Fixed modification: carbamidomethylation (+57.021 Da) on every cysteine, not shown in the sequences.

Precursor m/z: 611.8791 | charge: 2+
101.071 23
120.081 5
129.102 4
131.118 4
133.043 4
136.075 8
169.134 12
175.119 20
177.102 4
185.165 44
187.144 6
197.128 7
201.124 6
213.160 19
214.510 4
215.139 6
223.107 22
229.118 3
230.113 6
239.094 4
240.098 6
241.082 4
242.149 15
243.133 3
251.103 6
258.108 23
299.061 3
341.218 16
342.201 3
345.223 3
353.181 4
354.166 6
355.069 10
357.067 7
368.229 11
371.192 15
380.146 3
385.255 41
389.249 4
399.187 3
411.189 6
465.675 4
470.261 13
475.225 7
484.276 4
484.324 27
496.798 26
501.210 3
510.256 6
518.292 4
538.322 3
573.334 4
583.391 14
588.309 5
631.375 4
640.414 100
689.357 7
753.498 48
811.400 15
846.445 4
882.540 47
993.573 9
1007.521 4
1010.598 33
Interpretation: VLQELGVVPLR
ID confidence: very high
Alternatives: none in contention
Formula: C56H99N15O15
Calculated monoisotopic mass: 1221.7445 Da
Mass error: -0.7 ppm
Intensity explained: 75%
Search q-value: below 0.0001
Source protein: Methenyltetrahydrofolate synthase domain-containing protein (Mthfsd, Q3URQ7)
Observed mass: 1221.744 Da
Order not fixed by the main ion series: V1-L2, P9-L10
Peak assignments:
m/z 101.07: imm Q
m/z 169.13: int. VP-28
m/z 175.12: y1
m/z 185.17: a2
m/z 197.13: int. VP
m/z 213.16: b2
m/z 215.14: int. EL-28
m/z 230.11: int. QE-28
m/z 240.10: int. QE-18
m/z 242.15: int. LQ
m/z 243.13: int. EL
m/z 258.11: int. QE
m/z 341.22: b3
m/z 353.18: int. LQE-18
m/z 368.23: y3-17
m/z 371.19: int. LQE
m/z 385.26: y3
m/z 470.26: b4
m/z 484.28: int. LQEL
m/z 484.32: y4
m/z 496.80: y9-18(2+)
m/z 583.39: y5
m/z 640.41: y6
m/z 753.50: y7
m/z 882.54: y8
m/z 993.57: y9-17
m/z 1010.60: y9

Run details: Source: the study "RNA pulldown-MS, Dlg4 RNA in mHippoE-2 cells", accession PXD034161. The specimen is from Mus musculus. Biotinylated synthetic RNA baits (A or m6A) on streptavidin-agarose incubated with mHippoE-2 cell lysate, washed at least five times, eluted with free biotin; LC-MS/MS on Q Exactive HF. Sample conditions: strain: mHippoE-2; material: hippocampal cell line lysate; extract: RNA pulldown, streptavidin-agarose, biotin elution. Proteins were subjected to digestion with trypsin. The mass spectrometer used for acquisition was Q Exactive HF.